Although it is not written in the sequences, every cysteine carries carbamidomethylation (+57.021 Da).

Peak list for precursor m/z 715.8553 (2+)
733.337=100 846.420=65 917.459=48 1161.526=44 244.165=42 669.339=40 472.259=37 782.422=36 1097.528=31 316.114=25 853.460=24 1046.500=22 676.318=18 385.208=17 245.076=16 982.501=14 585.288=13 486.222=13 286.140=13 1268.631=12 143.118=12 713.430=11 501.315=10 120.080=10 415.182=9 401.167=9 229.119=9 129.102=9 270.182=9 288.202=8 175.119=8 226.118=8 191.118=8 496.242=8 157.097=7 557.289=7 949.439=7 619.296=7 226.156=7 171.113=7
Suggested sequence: VGIDEALGGM[+15.9949]PMPK
Certainty: confident, 99%
Modifications: oxidation on M10
Formula: C61H103N15O20S2
Calculated monoisotopic mass: 1429.6945 Da
Mass error: +1.1 ppm
Matched intensity: 87%
Taxon: Mycobacterium tuberculosis
Precursor neutral mass: 1429.696 Da
Residues whose order the peaks leave open: V1-G2, P11-M12, P13-K14
Labelled peaks: 244.17: y2, 472.26: y4, 619.30: y5, 676.32: y6, 733.34: y7, 846.42: y8, 917.46: y9, 1046.50: y10, 1161.53: y11, 157.10: b2, 270.18: b3, 385.21: b4, 585.29: b6, 226.16: y2-H2O, 669.34: y7-CH4SO, 782.42: y8-CH4SO, 853.46: y9-CH4SO, 982.50: y10-CH4SO, 1097.53: y11-CH4SO, 496.24: b5-H2O, 129.10: a2, 557.29: a6, 143.12: internal GI-CO, 171.11: internal GI, 229.12: internal ID, 245.08: internal DE, 286.14: internal GID, 316.11: internal DEA, 415.18: internal GIDE

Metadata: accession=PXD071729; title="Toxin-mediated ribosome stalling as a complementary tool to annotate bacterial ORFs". Species sampled: Mycobacterium tuberculosis H37Rv. Proteolysis: trypsin. Acquisition was done on Orbitrap Eclipse.